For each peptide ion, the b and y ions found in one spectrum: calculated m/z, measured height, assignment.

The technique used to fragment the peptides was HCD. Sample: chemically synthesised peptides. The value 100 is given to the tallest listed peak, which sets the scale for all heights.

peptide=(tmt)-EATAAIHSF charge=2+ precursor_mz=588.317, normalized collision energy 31
166.086 1 y1
253.118 3 y2
359.213 2 b1
390.177 17 y3
430.250 2 b2
462.261 27 b7 2+
503.261 2 y4
505.777 22 b8 2+
531.298 3 b3
602.335 14 b4
673.372 76 b5
786.456 100 b6
923.515 2 b7

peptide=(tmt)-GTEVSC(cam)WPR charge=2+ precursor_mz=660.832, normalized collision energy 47
175.119 41 y1
272.172 50 y2
287.192 17 b1
388.239 21 b2
458.251 11 y3
517.282 100 b3
616.350 43 b4
618.282 6 y4
703.382 31 b5
705.314 7 y5
804.382 9 y6
863.413 10 b6
933.425 3 y7
1034.472 1 y8

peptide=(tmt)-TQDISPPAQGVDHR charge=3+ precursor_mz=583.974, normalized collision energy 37
175.119 17 y1
312.178 95 y2
331.218 6 b1
391.699 1 y7 2+
427.205 3 y3
440.225 11 y8 2+
459.276 11 b2
488.752 26 y9 2+
526.273 2 y4
574.303 100 b3
583.295 16 y5
687.387 32 b4
711.353 11 y6
774.419 54 b5
782.390 15 y7
879.443 40 y8
976.496 11 y9
1039.562 1 b8
1063.528 2 y10